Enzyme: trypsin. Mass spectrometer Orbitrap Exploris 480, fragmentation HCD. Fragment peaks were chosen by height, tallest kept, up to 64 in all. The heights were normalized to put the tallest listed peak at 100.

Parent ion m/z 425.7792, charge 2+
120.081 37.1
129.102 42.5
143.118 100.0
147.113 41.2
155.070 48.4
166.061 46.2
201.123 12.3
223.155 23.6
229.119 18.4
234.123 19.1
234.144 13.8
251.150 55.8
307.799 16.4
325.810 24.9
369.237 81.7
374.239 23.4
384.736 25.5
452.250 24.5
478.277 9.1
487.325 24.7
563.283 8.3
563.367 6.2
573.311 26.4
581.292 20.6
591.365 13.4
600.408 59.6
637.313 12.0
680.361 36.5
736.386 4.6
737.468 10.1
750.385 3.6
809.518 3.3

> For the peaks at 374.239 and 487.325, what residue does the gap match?
The gap is 113.086, which matches leucine or isoleucine (L/I), residue mass 113.084.

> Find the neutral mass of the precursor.
That works out to 849.544 Da: (m/z − 1.00728) × 2.

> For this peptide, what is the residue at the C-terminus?
Residue: lysine (K).

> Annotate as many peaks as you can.
147.11 y1 +K; 374.24 y4 +GGI; 487.33 y5 +I; 600.41 y6 +L; 737.47 y7 +H; 369.24 y7^2+; 251.15 b2 +IH; 591.37 b6; 129.10 y1-18; 223.16 a2; 563.37 a6

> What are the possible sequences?
IHLIGGIK
Assignment confidence: 0.99

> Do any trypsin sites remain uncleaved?
There are none.